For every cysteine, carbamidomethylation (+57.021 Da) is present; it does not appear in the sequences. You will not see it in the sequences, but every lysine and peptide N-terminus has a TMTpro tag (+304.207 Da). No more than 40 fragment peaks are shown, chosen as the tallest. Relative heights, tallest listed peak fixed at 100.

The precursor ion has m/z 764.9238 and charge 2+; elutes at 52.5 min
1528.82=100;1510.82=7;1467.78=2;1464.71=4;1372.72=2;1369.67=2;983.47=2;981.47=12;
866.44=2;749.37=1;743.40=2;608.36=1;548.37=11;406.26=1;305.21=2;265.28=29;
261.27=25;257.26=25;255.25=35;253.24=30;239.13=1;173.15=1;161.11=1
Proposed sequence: TTTEEDPK (90%)
Error: +3.5 ppm | Explained intensity: 10% | Cleavages seen: 4 of 7 | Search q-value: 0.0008 | Source protein: Condensin complex subunit 1 (Ncapd2, A0A9J7GFE8)
Explained peaks: 548.37: y2; 406.26: b1; 608.36: b3; 866.44: b5; 981.47: b6; 305.21: tag ion

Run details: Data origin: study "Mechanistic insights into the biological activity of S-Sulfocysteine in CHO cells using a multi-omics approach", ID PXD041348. In terms of species, the sample is from Cricetulus griseus. Conditions of this sample: run type: fraction series; strain: CHO-K1 GS; material: cells; extract: tryptic peptides, high pH reversed-phase fraction; fraction: fraction 1. For digestion, trypsin was used. Instrument | timsTOF Pro.